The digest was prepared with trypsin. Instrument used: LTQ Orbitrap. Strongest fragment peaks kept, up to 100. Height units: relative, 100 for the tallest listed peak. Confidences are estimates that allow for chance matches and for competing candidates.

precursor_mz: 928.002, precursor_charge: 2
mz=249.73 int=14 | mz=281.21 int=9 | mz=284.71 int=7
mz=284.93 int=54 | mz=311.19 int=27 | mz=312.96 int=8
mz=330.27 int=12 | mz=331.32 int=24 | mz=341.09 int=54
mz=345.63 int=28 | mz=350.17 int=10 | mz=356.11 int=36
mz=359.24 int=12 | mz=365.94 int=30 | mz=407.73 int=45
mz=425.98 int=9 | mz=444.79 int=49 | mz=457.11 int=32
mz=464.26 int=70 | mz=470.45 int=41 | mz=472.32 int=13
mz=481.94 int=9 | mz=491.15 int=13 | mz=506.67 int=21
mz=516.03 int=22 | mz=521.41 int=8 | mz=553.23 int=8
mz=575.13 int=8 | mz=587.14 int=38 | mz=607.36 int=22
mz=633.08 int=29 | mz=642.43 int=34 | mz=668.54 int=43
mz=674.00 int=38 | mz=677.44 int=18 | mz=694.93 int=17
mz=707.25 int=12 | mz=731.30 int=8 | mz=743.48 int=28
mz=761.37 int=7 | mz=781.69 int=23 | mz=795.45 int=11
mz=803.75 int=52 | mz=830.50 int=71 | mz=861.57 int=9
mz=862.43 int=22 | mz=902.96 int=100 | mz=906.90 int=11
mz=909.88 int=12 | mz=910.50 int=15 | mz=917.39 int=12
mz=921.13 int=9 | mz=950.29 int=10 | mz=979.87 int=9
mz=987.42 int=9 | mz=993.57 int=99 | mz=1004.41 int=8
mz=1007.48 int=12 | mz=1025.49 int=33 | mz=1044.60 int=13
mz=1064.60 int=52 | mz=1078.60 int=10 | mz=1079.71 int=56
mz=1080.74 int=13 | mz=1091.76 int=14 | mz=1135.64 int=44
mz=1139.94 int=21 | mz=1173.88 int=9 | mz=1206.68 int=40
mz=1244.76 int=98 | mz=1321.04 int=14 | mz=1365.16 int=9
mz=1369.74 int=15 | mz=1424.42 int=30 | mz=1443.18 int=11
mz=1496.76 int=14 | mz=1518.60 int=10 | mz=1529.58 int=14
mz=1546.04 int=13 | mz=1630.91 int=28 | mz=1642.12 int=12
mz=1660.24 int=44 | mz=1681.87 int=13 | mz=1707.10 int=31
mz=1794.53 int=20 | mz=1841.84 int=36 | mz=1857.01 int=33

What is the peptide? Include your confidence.
1) VGLTN(deam)YAAAYSTGLLLAR (90%)

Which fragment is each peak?
- 359.24: y3
- 472.32: y4
- 642.43: y6
- 743.48: y7
- 830.50: y8
- 862.43: b9
- 993.57: y9
- 1007.48: b10-H2O
- 1025.49: b10
- 1064.60: y10
- 1135.64: y11
- 1206.68: y12
- 1369.74: y13
- 1496.76: b15
- 1681.87: y16-NH3

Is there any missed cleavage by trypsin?
No missed sites.

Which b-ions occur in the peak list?
b9, b10 and b15.